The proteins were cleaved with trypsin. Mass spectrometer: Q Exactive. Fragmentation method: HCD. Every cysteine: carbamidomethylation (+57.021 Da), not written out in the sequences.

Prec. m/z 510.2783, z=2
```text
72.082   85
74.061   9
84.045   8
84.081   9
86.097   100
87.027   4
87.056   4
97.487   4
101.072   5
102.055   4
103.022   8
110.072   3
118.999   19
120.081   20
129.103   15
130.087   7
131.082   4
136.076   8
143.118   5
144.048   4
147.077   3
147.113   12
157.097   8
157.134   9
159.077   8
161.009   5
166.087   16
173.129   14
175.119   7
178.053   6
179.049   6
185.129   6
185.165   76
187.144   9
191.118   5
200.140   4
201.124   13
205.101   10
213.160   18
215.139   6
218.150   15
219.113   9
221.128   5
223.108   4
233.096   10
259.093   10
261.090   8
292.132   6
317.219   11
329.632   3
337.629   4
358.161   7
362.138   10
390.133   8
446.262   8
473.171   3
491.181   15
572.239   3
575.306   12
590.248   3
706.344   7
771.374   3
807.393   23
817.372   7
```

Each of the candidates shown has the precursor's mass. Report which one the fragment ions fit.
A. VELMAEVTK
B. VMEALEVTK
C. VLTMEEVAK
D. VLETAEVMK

Which one? C, VLTMEEVAK. b and y ions matched to peaks: 1 for A, 1 for B, 8 for C and 3 for D.

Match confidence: very strong
Assigned peaks: imm V 72.082, imm T 74.061, imm E-H2O 84.045, imm K-NH3 84.081, imm L/I 86.097, imm E 102.055, y1-H2O 129.103, y1-NH3 130.087, y1 147.113, a2 185.165, internal LT-CO 187.144, y2-H2O 200.140, y2-NH3 201.124, internal TM-CO 205.101, b2 213.160, internal LT 215.139, y2 218.150, internal TM 233.096, internal EE 259.093, internal ME 261.090, y3 317.219, internal EEV 358.161, internal TME 362.138, internal MEE 390.133, y4 446.262, internal TMEE 491.181, y5 575.306, y6 706.344, y7 807.393